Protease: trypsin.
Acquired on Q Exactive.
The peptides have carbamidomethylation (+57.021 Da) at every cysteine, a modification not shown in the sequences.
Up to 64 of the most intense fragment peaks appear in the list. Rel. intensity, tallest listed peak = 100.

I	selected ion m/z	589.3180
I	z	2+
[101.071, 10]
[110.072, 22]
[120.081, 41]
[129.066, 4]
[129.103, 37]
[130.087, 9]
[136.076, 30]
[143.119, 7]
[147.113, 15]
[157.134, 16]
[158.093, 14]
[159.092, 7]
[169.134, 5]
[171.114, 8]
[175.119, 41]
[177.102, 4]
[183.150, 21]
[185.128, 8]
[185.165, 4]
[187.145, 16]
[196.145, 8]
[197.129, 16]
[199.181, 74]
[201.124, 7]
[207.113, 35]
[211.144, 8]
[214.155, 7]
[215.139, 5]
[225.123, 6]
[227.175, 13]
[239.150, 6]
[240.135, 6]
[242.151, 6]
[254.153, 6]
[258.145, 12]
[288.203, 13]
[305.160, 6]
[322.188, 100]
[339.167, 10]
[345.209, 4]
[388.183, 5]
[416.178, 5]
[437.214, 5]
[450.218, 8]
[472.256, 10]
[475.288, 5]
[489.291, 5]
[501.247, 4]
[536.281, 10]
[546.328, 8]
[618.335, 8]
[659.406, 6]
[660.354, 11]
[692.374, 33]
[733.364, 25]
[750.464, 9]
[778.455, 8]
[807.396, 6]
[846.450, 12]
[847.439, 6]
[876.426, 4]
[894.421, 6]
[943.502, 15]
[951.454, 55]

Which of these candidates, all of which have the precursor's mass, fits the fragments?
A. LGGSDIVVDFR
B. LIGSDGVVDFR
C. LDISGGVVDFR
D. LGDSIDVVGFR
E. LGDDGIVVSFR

Answer: B, LIGSDGVVDFR.

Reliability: good
Ions assigned:
y_1 175.119
y_2 322.188
y_3 437.214
y_4 536.281
y_6 692.374
y_7 807.396
y_8 894.421
y_9 951.454
b_2 227.175
y_1-NH3 158.093
y_2-NH3 305.160
y_8-H2O 876.426
a_2 199.181
internal-IG-CO 143.119
internal-IG 171.114
internal-IGS-H2O 240.135
internal-IGS 258.145
F immonium 120.081